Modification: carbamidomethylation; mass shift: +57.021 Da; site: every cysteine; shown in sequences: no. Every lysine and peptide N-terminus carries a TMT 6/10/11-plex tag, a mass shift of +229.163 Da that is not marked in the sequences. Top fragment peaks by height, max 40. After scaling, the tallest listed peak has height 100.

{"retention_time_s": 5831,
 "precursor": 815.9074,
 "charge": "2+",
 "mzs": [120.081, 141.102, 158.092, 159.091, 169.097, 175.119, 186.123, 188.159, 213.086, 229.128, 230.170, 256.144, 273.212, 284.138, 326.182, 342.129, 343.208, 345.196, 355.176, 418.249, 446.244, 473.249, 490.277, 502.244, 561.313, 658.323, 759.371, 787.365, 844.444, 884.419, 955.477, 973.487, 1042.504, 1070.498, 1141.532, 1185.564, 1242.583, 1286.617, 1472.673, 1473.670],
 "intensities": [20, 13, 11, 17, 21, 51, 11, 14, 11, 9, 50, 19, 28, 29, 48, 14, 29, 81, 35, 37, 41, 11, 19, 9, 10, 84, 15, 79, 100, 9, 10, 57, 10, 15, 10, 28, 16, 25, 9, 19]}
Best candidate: DTPDEPWAFPAR 99%
Mods: only the fixed ones
Elemental formula: C72[13C]4H108N17[15N]O22
Calculated monoisotopic mass: 1629.7990 Da
Precursor mass error: +0.8 ppm
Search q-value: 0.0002
Protein: Staphylococcal nuclease domain-containing protein 1 (SND1, Q7KZF4)
Position in protein: 72-83
Precursor neutral mass: 1629.800 Da
Order taken from the database: P3-D4, P10-A11
Annotation:
120.081  imm(F)
141.102  PA-CO internal
158.092  y1-NH3
159.091  imm(W)
169.097  PA internal
175.119  y1
213.086  PD internal
229.128  y2-NH3
230.170  cleaved tag
256.144  PW-CO internal
284.138  PW internal
326.182  y3-NH3
342.129  PDE internal
343.208  y3
345.196  b1
355.176  PWA internal
418.249  a2
446.244  b2
473.249  y4-NH3
490.277  y4
502.244  PWAF internal
561.313  y5
658.323  b4
759.371  a5
787.365  b5
844.444  y7
884.419  b6
955.477  y8-H2O
973.487  y8
1042.504  a7
1070.498  b7
1141.532  b8
1185.564  y10
1286.617  y11

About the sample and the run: This one is from Homo sapiens. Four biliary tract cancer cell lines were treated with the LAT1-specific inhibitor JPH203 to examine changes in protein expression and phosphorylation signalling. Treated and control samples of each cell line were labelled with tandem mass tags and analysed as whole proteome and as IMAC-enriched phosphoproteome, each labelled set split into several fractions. The sample: strain: KKU-213; material: biliary tract cancer cells; extract: whole proteome. The enzyme used for digestion was trypsin. Data acquired on Q Exactive.